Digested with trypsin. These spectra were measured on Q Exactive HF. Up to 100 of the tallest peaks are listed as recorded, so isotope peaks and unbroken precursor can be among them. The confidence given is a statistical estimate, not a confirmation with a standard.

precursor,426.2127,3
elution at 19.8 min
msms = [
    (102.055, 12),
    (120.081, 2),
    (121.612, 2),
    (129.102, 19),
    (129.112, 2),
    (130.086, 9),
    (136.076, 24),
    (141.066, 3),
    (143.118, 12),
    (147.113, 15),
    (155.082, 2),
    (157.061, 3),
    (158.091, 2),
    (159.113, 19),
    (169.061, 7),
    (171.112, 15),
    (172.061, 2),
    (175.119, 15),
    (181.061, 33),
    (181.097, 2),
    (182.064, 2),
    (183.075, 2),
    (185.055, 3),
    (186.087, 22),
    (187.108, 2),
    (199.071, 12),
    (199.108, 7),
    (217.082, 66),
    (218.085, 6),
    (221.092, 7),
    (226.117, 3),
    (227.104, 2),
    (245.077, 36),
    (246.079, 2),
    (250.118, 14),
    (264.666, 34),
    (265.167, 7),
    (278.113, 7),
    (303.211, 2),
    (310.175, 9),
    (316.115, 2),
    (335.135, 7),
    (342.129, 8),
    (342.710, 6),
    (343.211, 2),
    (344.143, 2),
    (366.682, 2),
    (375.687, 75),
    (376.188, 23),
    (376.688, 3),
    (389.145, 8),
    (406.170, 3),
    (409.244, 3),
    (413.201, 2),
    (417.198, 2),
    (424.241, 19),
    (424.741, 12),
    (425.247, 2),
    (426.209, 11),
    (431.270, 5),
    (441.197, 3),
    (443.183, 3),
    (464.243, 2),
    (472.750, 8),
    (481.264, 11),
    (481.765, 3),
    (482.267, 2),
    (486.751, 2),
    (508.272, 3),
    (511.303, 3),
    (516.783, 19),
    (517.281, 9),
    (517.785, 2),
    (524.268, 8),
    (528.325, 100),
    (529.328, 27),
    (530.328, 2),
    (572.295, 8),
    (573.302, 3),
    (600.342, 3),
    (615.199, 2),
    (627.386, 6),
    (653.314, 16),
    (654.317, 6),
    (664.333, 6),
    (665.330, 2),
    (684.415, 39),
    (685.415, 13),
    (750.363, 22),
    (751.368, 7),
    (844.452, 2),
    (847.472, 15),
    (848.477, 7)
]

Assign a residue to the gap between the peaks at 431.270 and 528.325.
The distance between the peaks is 97.055, which fits the residue mass of proline (P), 97.053.

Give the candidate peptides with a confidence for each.
DEANYGVPQKR
Estimated probability: 99%

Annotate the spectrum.
102.055 Imm-E, 129.112 Imm-R, 136.076 Imm-Y, 158.091 y1-17, 175.119 y1, 186.087 internal AN, 217.082 a2, 218.085 a2+i, 221.092 internal YG, 226.117 internal PQ, 245.077 b2, 246.079 b2+i, 250.118 internal NY-28, 264.666 y4(2+), 265.167 y4(2+)+i, 278.113 internal NY, 303.211 y2, 316.115 b3, 335.135 internal NYG, 342.710 y6(2+), 343.211 y6(2+)+i, 406.170 internal ANYG, 424.241 y7(2+), 424.741 y7(2+)+i, 431.270 y3, 472.750 y8-17(2+), 481.264 y8(2+), 481.765 y8(2+)+i, 482.267 y8(2+)+2i, 508.272 y9-17(2+), 511.303 y4-17, 516.783 y9(2+), 517.281 y9(2+)+i, 517.785 y9(2+)+2i, 528.325 y4, 529.328 y4+i, 530.328 y4+2i, 572.295 y10-18(2+), 627.386 y5, 684.415 y6, 685.415 y6+i, 847.472 y7, 848.477 y7+i

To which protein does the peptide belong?
Small ribosomal subunit protein RACK1 (100117752, A0A7M7QRJ8), residues 48 to 58.

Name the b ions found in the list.
b2 and b3.

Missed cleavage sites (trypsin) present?
1; cleavage was missed after K10.

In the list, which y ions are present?
y1, y2, y3, y4, y5, y6, y7, y8 and y9.